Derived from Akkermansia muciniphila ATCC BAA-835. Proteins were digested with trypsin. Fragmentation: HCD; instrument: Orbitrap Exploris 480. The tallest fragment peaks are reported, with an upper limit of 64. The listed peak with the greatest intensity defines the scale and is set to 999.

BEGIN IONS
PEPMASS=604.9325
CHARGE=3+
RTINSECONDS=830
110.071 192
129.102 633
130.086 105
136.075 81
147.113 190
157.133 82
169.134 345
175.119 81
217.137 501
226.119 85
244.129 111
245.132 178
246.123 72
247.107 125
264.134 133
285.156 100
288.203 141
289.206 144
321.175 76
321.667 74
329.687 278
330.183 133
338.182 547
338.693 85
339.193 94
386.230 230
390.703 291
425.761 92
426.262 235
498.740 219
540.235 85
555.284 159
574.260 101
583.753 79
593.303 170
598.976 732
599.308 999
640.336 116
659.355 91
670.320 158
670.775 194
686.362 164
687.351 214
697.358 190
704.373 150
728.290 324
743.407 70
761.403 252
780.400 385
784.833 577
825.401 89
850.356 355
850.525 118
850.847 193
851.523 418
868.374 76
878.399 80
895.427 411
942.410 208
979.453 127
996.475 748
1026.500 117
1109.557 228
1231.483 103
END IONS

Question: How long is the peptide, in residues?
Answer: Its length is 15 residues.

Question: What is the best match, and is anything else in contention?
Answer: {"IMIDC[Propionamide]SHGNSCKDYR": "90%"}

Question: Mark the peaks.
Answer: 175.119 (y1); 338.182 (y2); 942.410 (y8); 540.235 (y9++); 583.753 (y10++); 670.775 (y11++); 728.290 (y12++); 784.833 (y13++); 850.356 (y14++); 245.132 (b2); 217.137 (a2); 110.071 (imm. H); 136.075 (imm. Y)

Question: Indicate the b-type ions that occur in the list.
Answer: b2.

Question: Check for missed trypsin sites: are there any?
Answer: Yes, 1: after K12.

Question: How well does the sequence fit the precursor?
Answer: The error is +0.2 ppm relative to the theoretical m/z of 604.9324.